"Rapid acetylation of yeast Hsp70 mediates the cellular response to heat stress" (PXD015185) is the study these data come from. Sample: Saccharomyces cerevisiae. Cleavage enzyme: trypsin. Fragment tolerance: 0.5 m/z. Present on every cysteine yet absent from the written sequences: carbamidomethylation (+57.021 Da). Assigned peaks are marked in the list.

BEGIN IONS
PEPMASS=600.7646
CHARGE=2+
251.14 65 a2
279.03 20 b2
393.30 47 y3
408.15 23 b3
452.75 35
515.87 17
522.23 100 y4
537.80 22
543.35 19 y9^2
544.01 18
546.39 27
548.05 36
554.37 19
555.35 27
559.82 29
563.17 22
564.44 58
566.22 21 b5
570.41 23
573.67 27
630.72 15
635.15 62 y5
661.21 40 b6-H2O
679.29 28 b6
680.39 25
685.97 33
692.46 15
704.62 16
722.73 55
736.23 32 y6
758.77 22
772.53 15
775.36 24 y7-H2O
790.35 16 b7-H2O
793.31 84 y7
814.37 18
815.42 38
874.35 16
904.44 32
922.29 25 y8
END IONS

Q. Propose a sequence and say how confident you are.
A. DYEGTLEAM(+15.99)R
Probability: 0.99